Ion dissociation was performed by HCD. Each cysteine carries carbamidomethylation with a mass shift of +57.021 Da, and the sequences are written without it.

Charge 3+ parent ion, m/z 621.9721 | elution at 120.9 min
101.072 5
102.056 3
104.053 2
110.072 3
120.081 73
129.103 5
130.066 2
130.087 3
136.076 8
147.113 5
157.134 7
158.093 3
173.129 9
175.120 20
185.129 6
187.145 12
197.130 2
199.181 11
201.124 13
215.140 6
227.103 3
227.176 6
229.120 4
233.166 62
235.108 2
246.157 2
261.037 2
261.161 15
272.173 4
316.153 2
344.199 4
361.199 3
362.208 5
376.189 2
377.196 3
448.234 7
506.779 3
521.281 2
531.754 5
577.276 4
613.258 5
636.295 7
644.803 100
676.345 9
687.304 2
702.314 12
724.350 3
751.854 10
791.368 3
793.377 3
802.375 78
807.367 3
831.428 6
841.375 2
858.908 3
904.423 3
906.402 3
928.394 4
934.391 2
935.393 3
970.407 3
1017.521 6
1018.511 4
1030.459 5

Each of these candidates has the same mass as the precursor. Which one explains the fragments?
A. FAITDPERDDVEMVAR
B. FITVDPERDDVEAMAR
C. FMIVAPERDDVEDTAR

Best fit: B

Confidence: 99%
Ion assignments:
102.056 → immonium E
104.053 → immonium M
120.081 → immonium F
158.093 → y1-NH3
173.129 → internal TV-CO
175.120 → y1
187.145 → internal IT-CO
197.130 → internal IT-H2O
201.124 → internal TV
215.140 → internal IT
227.103 → internal PE
229.120 → internal VE
233.166 → a2
246.157 → y2
261.161 → b2
316.153 → internal TVD
344.199 → b3-H2O
362.208 → b3
377.196 → y3
448.234 → y4
531.754 → y9^2+
577.276 → y5
613.258 → internal PERDD
636.295 → y11-NH3^2+
644.803 → y11^2+
676.345 → y6
702.314 → y12^2+
751.854 → y13^2+
791.368 → y7
793.377 → y14-H2O^2+
802.375 → y14^2+
858.908 → y15^2+
906.402 → y8